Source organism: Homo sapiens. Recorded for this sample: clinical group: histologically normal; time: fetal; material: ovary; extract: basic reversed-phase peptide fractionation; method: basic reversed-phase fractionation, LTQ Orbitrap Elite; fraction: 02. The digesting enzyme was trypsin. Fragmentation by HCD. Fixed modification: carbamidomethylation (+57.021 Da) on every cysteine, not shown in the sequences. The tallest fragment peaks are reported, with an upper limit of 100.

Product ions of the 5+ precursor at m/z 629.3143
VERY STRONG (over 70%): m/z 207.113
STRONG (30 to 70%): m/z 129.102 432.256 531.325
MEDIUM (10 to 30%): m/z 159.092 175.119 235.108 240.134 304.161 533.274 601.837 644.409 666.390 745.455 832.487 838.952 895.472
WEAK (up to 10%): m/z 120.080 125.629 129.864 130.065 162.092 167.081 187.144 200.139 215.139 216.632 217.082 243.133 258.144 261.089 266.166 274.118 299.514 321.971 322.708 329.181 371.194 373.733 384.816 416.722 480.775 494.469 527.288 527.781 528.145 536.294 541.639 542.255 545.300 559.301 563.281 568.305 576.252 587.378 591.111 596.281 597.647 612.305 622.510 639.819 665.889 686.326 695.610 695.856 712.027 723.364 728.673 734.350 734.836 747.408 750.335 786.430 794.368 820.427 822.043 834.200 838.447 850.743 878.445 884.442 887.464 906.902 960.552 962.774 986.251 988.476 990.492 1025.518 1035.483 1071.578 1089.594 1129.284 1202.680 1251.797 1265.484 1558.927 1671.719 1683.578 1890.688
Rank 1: SFEKAKESWEMNSEEKLEQSTIVKER (99%)
Elemental formula: C135H216N36O48S
Mass error: +2.0 ppm
Matched intensity: 65%
Cleavages seen: 18 of 25
Protein match: Peptidyl-prolyl cis-trans isomerase FKBP4 (FKBP4, Q02790)
Order not fixed by the main ion series: S1-F2, E3-K4, K6-E7, S8-W9, E10-M11, S13-E15
Peaks accounted for: 120.080 (immonium F); 159.092 (immonium W); 175.119 (y1); 187.144 (internal TI-CO); 200.139 (internal KA); 207.113 (a2); 215.139 (internal TI); 216.632 (y3++); 217.082 (internal ES); 235.108 (b2); 240.134 (internal EK-H2O); 243.133 (internal LE); 258.144 (internal EK); 261.089 (internal EM); 266.166 (y4++); 274.118 (internal SW); 304.161 (y2); 322.708 (y5++); 329.181 (internal EKA); 371.194 (internal LEQ); 432.256 (y3); 480.775 (y8++); 531.325 (y4); 536.294 (y9-H2O++); 545.300 (y9++); 559.301 (y14+++); 563.281 (b5); 601.837 (y10++); 644.409 (y5); 665.889 (y11++); 666.390 (y11++ M+1); 745.455 (y6); 786.430 (y13-NH3++); 820.427 (b7); 832.487 (y7); 838.447 (y14++); 838.952 (y14++ M+1); 884.442 (y22+++); 895.472 (y15++); 906.902 (b15++); 960.552 (y8); 1025.518 (y17++); 1071.578 (y9-H2O); 1089.594 (y9); 1202.680 (y10)